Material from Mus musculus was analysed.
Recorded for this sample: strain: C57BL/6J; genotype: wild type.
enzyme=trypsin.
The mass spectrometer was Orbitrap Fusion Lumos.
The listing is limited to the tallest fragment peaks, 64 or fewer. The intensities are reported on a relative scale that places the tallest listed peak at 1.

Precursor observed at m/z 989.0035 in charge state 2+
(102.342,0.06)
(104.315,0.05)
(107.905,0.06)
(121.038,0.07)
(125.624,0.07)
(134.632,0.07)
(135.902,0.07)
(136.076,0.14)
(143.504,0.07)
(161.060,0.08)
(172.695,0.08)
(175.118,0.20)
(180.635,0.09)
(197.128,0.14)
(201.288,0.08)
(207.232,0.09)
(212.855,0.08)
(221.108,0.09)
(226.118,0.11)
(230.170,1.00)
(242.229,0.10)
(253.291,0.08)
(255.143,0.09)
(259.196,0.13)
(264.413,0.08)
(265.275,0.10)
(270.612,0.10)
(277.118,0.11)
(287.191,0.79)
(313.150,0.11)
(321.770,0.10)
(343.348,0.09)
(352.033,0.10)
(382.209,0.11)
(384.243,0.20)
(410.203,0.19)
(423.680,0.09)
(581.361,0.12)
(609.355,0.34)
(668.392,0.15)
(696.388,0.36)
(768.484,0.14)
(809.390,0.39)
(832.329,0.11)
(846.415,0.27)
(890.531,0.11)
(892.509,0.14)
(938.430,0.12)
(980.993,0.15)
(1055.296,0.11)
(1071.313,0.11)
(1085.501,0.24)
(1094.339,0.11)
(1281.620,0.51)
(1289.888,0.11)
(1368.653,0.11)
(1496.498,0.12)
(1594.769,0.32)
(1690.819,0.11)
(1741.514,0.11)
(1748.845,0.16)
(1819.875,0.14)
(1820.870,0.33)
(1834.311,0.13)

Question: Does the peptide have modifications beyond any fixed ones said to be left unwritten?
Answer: Yes. What should be reported: a TMT 6/10/11-plex tag on the N-terminus.

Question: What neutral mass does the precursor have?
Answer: 1975.992 Da, from (m/z − 1.00728) × 2.

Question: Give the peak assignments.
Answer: 175.118 y1 +R, 809.390 y7, 938.430 y8 +E, 1085.501 y9 +F, 1281.620 y11 +PV, 1368.653 y12 +S, 1690.819 y15 +PPQ, 287.191 b1 +[TMT6plex]-G, 384.243 b2 +P, 609.355 b4 +PQ, 696.388 b5 +S, 892.509 b7 +PV, 259.196 a1, 581.361 a4, 668.392 a5, 313.150 int. PQS, 410.203 int. PPQS, 136.076 immonium Y, 230.170 intact tag

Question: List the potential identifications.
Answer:
  [TMT6plex]-GPPQSPVFEGVYNNSR (near certain, 99%)